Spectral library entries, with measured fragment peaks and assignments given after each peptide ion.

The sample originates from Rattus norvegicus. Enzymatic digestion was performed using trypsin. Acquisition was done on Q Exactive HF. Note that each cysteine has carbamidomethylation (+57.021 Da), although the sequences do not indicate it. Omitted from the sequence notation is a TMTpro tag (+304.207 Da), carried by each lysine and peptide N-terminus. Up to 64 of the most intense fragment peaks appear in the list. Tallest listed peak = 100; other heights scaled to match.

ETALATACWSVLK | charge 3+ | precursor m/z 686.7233
110.07 9
120.08 4
136.08 9
155.08 6 int TA-H2O
159.09 60 immonium W
159.11 3
173.09 4 int TA
226.08 3
226.12 4
230.17 8
232.08 5 int AC
233.18 3
242.11 5
243.11 6
256.11 4
268.17 5
305.21 7 intact tag
319.12 7 int CW-CO
323.22 5
347.12 5 int CW
372.15 3
388.29 4
416.14 10 int CWS-H2O
434.15 3 int CWS
434.26 7 b1
450.32 5
451.32 80 y1
486.19 4
535.30 7 b2
563.40 6
564.40 100 y2
566.35 6
599.28 4
605.34 4
606.34 52 b3
663.47 26 y3
691.43 4 a4
718.42 4
719.43 72 b4
729.41 6
750.51 42 y4
774.54 32
789.46 3
790.46 68 b5
873.50 51 b6-H2O
891.51 40 b6
916.54 6
936.59 11 y5
944.54 42 b7-H2O
962.55 29 b7
1013.56 5
1031.57 23
1094.58 7 a8
1096.62 4 y6
1122.58 23 b8
1164.66 5
1217.65 8
1248.62 19
1322.78 4
1353.84 3
1377.68 3 b10-H2O
1450.84 10
2379.34 4
2941.59 3
Confidence: 99%

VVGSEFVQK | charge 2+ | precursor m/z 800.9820
110.07 9
120.08 5 immonium F
136.08 3
138.05 2
159.09 2
167.09 3
175.12 3
230.17 15
232.18 3
233.18 6
248.19 2
305.21 17 intact tag
323.23 10
348.26 2
376.25 2
376.29 11 a1
388.29 6
404.28 31 b1
440.28 2
451.32 24 y1
463.30 2
491.29 7
503.35 14 b2
548.37 2
560.37 5 b3
562.35 4 y2-NH3
579.38 17 y2
604.38 12
619.41 2 a4
647.41 6 b4
678.45 11 y3
698.37 3
701.43 3
748.45 3 a5
772.51 3
776.45 16 b5
791.98 4 p-H2O++
803.43 2
825.52 9 y4
895.52 4 a6
923.52 20 b6
943.49 2
954.56 4 y5
994.59 2 a7
1022.58 20 b7
1027.52 2
1041.59 4 y6
1098.61 15 y7
1150.64 11 b8
1168.66 2
1197.68 19 y8
1214.67 2
1224.61 3
1290.72 2
1296.75 4
1368.79 4
1371.80 5
1421.81 3
1426.82 7
1439.82 46
1444.84 79
1568.89 2
1596.89 2
1600.96 100 p
Confidence: 99%